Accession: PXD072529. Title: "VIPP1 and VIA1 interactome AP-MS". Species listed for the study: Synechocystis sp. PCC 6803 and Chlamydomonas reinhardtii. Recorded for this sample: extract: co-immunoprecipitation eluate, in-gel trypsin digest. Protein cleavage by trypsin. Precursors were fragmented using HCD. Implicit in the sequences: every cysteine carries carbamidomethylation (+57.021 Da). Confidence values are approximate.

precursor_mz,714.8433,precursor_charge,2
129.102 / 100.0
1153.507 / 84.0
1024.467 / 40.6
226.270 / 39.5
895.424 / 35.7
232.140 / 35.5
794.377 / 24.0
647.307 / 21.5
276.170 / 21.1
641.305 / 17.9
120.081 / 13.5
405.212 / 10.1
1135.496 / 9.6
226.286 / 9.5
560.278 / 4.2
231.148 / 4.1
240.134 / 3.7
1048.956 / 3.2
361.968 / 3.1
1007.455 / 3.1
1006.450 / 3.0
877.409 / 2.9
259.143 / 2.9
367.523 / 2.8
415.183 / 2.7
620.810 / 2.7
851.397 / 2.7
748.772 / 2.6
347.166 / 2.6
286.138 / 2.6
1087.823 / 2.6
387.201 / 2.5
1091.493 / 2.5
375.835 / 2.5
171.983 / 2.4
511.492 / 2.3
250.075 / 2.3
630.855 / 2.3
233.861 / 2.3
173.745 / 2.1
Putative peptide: FKEETFSNVDGR
Est. probability: 99%
Formula: C62H93N17O22
Theoretical neutral mass: 1427.6681 Da
Backbone bonds with an ion: 9 of 11
Protein: Uncharacterized protein (CHLRE_01g004450v5, A0A2K3E4Y0)
Protein positions: 170-181
Taxon: Chlamydomonas reinhardtii
Neutral mass: 1427.672 Da
Stretches of unproven order: N8-V9, G11-R12
Peak assignments:
129.102 / 100.0 = n/a
1153.507 / 84.0 = y10
1024.467 / 40.6 = y9
226.270 / 39.5 = n/a
895.424 / 35.7 = y8
232.140 / 35.5 = y2
794.377 / 24.0 = y7
647.307 / 21.5 = y6
276.170 / 21.1 = b2
641.305 / 17.9 = y11^2+
120.081 / 13.5 = imm F
405.212 / 10.1 = b3
1135.496 / 9.6 = y10-H2O
226.286 / 9.5 = n/a
560.278 / 4.2 = y5
231.148 / 4.1 = n/a
240.134 / 3.7 = n/a
1048.956 / 3.2 = n/a
361.968 / 3.1 = n/a
1007.455 / 3.1 = y9-H2O 13C
1006.450 / 3.0 = y9-H2O
877.409 / 2.9 = y8-H2O
259.143 / 2.9 = b2-NH3
367.523 / 2.8 = n/a
415.183 / 2.7 = n/a
620.810 / 2.7 = n/a
851.397 / 2.7 = b7-H2O
748.772 / 2.6 = n/a
347.166 / 2.6 = y3
286.138 / 2.6 = n/a
1087.823 / 2.6 = n/a
387.201 / 2.5 = b3-H2O
1091.493 / 2.5 = n/a
375.835 / 2.5 = n/a
171.983 / 2.4 = n/a
511.492 / 2.3 = n/a
250.075 / 2.3 = n/a
630.855 / 2.3 = n/a
233.861 / 2.3 = n/a
173.745 / 2.1 = n/a